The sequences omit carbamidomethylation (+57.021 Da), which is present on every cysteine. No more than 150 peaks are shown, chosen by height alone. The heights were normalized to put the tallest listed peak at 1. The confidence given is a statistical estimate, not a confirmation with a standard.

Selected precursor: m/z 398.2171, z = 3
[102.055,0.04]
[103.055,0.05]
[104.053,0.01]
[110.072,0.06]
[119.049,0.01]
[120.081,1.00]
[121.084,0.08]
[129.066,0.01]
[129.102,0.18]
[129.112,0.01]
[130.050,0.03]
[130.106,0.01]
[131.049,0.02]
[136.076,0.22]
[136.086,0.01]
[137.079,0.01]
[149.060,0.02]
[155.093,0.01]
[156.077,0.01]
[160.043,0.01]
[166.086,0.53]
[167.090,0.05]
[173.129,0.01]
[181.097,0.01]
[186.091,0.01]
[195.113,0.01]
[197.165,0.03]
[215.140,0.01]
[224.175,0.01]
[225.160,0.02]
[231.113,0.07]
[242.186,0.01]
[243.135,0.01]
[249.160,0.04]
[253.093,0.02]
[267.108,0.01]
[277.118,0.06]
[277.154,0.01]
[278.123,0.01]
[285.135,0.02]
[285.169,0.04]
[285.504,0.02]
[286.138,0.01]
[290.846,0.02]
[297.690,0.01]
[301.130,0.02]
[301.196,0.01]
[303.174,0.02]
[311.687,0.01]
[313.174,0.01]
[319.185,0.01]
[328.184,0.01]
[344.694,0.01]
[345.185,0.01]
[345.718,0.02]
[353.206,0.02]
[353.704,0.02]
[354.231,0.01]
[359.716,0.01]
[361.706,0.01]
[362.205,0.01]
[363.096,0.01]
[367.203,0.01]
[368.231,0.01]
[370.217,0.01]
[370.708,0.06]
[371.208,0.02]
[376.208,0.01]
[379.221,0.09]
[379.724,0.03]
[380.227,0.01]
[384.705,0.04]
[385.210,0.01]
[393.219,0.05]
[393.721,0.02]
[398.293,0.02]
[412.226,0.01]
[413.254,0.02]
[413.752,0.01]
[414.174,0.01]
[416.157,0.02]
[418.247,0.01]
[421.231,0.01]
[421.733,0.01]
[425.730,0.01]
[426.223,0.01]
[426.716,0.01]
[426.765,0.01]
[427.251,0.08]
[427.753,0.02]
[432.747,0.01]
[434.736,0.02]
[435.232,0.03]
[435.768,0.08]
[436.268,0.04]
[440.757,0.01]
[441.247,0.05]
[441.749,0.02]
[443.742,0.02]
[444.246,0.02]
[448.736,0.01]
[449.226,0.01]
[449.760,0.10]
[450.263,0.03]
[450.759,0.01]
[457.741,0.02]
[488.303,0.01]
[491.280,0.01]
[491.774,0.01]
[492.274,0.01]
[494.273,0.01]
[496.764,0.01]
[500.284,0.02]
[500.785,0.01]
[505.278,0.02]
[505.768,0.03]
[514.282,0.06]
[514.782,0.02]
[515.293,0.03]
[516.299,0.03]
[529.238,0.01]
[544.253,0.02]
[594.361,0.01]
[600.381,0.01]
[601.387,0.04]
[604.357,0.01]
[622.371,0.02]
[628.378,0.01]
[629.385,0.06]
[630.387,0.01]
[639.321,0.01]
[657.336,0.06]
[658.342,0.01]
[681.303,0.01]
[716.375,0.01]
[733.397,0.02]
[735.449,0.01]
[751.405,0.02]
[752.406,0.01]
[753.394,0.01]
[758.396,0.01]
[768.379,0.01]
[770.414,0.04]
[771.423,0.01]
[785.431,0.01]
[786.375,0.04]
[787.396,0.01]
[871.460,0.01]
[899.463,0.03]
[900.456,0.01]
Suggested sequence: KLKDHYLEF
Confidence: high
Modifications: none
Chemical formula: C57H85N13O15
Monoisotopic mass: 1191.6288 Da
Precursor mass error: +0.6 ppm
Explained intensity: 57%
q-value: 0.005
Order not shown by the fragments: K1-L2, K3-H5
Peaks accounted for: imm. E at 102.055, imm. H at 110.072, imm. F at 120.081, imm. F isotope at 121.084, imm. Y at 136.076, imm. Y isotope at 137.079, y1 at 166.086, y1 isotope at 167.090, internal LE-CO at 215.140, b2-H2O at 224.175, b2-NH3 at 225.160, b2 at 242.186, internal LE at 243.135, internal YL-CO at 249.160, internal DH at 253.093, y2-H2O at 277.118, internal YL at 277.154, y2-H2O isotope at 278.123, internal HY at 301.130, b5-NH3^2+ at 303.174, b5^2+ at 311.687, b6-NH3^2+ at 384.705, b6-NH3^2+ isotope at 385.210, b6^2+ at 393.219, b6^2+ isotope at 393.721, internal DHY at 416.157, b7-H2O^2+ at 440.757, b7-NH3^2+ at 441.247, b7-NH3^2+ isotope at 441.749, b7^2+ at 449.760, b7^2+ isotope at 450.263, internal LKDH at 494.273, b8-H2O^2+ at 505.278, b8-NH3^2+ at 505.768, b8^2+ at 514.282, b8^2+ isotope at 514.782, internal DHYL at 529.238, internal KDHY at 544.253, b5-H2O at 604.357, b5 at 622.371, b6 at 785.431

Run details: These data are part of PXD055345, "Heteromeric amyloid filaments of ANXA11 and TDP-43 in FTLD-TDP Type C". The sample was sourced from Homo sapiens. Recorded for this sample: material: prefrontal cortex, sarkosyl-insoluble filament extract; clinical group: FTLD-TDP type C; extract: sarkosyl-insoluble, chymotrypsin digest; fraction: 3. The protease used was chymotrypsin. These are HCD spectra acquired on Q Exactive Plus.